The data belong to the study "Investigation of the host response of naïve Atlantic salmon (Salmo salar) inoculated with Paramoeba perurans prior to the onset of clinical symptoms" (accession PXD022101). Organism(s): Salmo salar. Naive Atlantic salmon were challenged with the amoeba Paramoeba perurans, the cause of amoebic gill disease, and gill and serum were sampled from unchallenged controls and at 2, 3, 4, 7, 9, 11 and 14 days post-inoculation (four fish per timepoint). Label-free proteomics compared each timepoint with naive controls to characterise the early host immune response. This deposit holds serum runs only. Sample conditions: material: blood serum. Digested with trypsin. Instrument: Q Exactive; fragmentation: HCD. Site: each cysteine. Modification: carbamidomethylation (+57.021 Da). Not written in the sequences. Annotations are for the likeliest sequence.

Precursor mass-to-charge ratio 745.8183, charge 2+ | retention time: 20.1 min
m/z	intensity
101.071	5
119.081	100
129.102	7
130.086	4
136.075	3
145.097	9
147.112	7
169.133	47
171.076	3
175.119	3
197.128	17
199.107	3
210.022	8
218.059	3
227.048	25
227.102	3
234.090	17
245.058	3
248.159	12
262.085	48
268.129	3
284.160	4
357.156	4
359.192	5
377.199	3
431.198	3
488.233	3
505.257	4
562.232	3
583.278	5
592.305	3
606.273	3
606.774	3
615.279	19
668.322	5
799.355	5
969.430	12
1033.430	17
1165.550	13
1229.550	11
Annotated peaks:
  147.112 y1
  248.159 y2
  377.199 y3
  505.257 y4
  668.322 y5
  799.355 y6
  1033.430 y8
  1229.550 y10
  615.279 y10^2
  262.085 b2
  129.102 y1-H2O
  130.086 y1-NH3
  359.192 y3-H2O
  488.233 y4-NH3
  969.430 y8-CH4SO
  1165.550 y10-CH4SO
  583.278 y10-CH4SO^2
  606.273 y10-H2O^2
  234.090 a2
  284.160 int PVS
  357.156 int CPV
  562.232 int PVSM(ox)M
  101.071 imm Q
  136.075 imm Y
  606.774 y10-H2O^2 iso1
Proposed peptide: TCPVSM(ox)MYQETK
How sure: 0.95
Lower-ranked matches: none
Chemical formula: C61H99N15O22S3 | Matched intensity: 49% | Bonds covered: 8 of 11 | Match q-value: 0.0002